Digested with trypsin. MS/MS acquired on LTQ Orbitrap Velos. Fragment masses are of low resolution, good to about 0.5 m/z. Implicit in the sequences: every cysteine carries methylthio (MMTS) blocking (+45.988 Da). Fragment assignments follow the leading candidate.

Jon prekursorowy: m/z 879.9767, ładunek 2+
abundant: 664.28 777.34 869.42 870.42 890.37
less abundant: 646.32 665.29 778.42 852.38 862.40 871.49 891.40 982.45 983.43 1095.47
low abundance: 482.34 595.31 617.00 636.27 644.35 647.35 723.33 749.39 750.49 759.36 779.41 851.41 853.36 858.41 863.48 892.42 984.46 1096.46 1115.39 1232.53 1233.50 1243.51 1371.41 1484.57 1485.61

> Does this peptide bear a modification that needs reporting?
The answer is yes: cyclisation to pyroglutamate on the N-terminus.

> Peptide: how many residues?
16 residues long.

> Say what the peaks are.
644.35 [y6]; 869.42 [y8]; 982.45 [y9]; 1095.47 [y10]; 1232.53 [y11]; 617.00 [y11^2+]; 664.28 [b6]; 777.34 [b7]; 890.37 [b8]; 1115.39 [b10]; 1243.51 [b12]; 1484.57 [b14]; 851.41 [y8-H2O]; 852.38 [y8-NH3]; 646.32 [b6-H2O]; 759.36 [b7-H2O]; 636.27 [a6]; 749.39 [a7]; 862.40 [a8]; 665.29 [b6 13C]; 778.42 [b7 13C]; 853.36 [y8-NH3 13C]; 870.42 [y8 13C]; 891.40 [b8 13C]; 983.43 [y9 13C]; 1096.46 [y10 13C]; 1233.50 [y11 13C]; 1485.61 [b14 13C]

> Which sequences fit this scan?
(pyro)-QVQSTHLIPQGAQIQK
Confidence in the match: 0.99